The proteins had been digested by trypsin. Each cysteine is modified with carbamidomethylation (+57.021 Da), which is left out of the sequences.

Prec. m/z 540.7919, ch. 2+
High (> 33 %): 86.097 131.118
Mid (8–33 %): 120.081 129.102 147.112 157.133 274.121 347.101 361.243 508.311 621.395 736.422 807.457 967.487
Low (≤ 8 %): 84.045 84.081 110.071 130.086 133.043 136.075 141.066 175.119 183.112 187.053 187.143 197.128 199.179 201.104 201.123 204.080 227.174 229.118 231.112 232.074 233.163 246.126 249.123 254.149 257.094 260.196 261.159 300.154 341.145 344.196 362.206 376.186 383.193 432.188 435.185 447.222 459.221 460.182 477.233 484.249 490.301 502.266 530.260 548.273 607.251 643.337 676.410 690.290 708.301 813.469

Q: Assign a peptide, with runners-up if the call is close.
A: LCADIFTIK
Est. probability: 99%

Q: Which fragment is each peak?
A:
86.10: immonium L/I
807.46: y7
147.11: y1
361.24: y3
736.42: y6
120.08: immonium F
274.12: b2
967.49: y8
347.10: internal-CAD
621.40: y5
508.31: y4
129.10: y1-H2O
133.04: immonium C(cam)
246.13: a2
84.08: immonium K-NH3
260.20: y2
300.15: internal-ADI
130.09: y1-NH3
204.08: internal-CA-CO
344.20: internal-IFT-H2O
460.18: b4
432.19: a4
232.07: internal-CA
249.12: internal-FT
477.23: internal-DIFT
201.12: internal-DI-CO
362.21: internal-IFT
490.30: y4-H2O
261.16: internal-IF
447.22: internal-ADIF
376.19: internal-DIF
229.12: internal-DI
231.11: internal-FT-H2O
484.25: y8++
233.16: internal-IF-CO

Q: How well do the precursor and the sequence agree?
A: The calculated m/z comes out at 540.7915, for an error of +0.7 ppm.

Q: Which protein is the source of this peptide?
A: IST1 homolog (5570324, A0A1S4EYR2, Aedes aegypti), residues 119 to 127 (not unique: other genes encoding it, 1).